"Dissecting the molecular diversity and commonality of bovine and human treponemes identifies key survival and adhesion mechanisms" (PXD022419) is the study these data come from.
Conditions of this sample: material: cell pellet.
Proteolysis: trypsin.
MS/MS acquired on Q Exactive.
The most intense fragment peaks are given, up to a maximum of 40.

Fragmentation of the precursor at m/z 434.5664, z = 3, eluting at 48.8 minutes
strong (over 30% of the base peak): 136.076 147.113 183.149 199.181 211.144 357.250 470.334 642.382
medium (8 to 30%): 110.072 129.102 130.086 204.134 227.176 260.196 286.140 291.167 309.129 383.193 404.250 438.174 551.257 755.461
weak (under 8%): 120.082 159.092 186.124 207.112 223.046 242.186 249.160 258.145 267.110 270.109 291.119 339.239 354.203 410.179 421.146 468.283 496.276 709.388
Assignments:
| m/z | ion |
|---|---|
| 147.113 | y1 |
| 136.076 | immonium Y |
| 129.102 | y1-H2O |
| 291.167 | y3 |
| 130.086 | y1-NH3 |
| 438.174 | b4 |
| 110.072 | immonium H |
| 204.134 | y2 |
| 551.257 | b5 |
| 404.250 | y4 |
| 309.129 | b3 |
| 421.146 | b4-NH3 |
| 186.124 | y2-H2O |
| 410.179 | a4 |
| 291.119 | b3-H2O |
| 258.145 | internal LSG |
Candidate peptides:
* NGHEILAYLSGK, probability 0.99
Chemical formula: C58H92N16O18
Mass error: -0.1 ppm
Backbone bonds with an ion: 7 of 11
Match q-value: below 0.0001
Order not shown by the fragments: N1-H3, L6-Y8
Likely interfering peptide: LIGDLPIK [z=2] - b2 227.176, y2 260.196, y3 357.250, y4 470.334, y6 642.382, y7 755.461